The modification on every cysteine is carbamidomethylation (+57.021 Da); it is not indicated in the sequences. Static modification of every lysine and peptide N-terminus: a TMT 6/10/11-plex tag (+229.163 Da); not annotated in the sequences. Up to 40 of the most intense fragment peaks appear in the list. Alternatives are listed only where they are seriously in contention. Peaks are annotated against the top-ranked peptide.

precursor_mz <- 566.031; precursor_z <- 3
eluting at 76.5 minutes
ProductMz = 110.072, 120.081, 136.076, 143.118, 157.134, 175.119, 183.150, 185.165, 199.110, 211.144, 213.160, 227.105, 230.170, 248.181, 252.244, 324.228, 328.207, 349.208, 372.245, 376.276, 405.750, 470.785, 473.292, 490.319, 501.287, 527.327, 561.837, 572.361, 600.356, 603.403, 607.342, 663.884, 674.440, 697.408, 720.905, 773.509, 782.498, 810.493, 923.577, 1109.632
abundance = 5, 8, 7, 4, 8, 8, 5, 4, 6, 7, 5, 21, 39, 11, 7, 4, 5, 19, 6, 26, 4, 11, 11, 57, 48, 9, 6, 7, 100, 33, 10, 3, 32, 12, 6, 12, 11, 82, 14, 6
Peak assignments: 376.276 y1, 490.319 y2, 603.403 y3, 674.440 y4, 773.509 y5, 372.245 b2, 501.287 b3, 600.356 b4, 697.408 b5, 810.493 b6, 923.577 b7, 473.292 a3, 572.361 a4, 782.498 a6, 183.150 internal PL-CO, 185.165 internal IV-CO, 211.144 internal PL, 213.160 internal IV, 324.228 internal PLI, 230.170 cleaved tag
Best hit: AAEVPLIVAINK [confident]
Molecular formula: C73[13C]8H140N16[15N]2O20; Calculated monoisotopic mass: 1695.0700 Da; Share of listed intensity explained: 76%; Backbone bonds with an ion: 10 of 11; Precursor neutral mass: 1695.071 Da

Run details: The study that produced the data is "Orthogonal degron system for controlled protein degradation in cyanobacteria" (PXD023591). The sample derives from Synechococcus elongatus PCC 7942 = FACHB-805. Sample conditions: strain: PCC 7942; method: TMT labelling, nanoLC-MS/MS Q Exactive HF-X, HCD DDA; mixed conditions: uninduced, 2 h induced, 4 h induced degron system (3 replicates each). The protease used was trypsin.